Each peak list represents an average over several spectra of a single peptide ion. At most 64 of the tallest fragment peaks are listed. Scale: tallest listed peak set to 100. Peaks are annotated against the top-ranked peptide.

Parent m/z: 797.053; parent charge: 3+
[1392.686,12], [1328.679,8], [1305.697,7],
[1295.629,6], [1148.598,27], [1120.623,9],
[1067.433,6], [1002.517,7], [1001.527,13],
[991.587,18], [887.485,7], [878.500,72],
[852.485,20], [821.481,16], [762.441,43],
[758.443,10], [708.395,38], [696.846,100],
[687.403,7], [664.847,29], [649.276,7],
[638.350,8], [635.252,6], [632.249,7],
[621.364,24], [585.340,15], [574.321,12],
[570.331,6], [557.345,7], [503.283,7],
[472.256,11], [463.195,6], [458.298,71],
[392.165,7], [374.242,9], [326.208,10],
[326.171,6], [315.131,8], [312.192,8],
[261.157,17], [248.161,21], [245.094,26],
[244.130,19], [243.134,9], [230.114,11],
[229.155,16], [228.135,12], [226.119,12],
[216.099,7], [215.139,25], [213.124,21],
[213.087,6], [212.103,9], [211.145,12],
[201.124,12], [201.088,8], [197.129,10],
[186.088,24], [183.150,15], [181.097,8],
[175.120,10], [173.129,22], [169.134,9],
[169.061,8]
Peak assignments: 878.500 y8, 458.298 y4, 708.395 y6, 186.088 b2, 621.364 y5, 248.161 y2, 991.587 y9, 821.481 y7, 1120.623 y10, 312.192 internal-PIT, 315.131 internal-GGAE, 169.061 b2-NH3, 649.276 b5, 632.249 b5-NH3, 1305.697 y13, 1067.433 b9-NH3, 463.195 b4
What it could be: {"GQYNWNTGYGGAELGLSYPITK": "high, 99%"}
Formula: C109H157N27O34
Theoretical neutral mass: 2388.1386 Da
Matched intensity: 34%
Bond coverage: 12 of 21
Protein match: Phospholipase A1 (pldA, P0A921)
Protein positions: 232-253
Protein's organism: Escherichia coli
Residues whose order the peaks leave open: G1-Q2, Y3-N4, N6-Y9, G10-A12, P19-I20, T21-K22

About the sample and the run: The sample was sourced from Escherichia coli. Method used for fragmentation: HCD.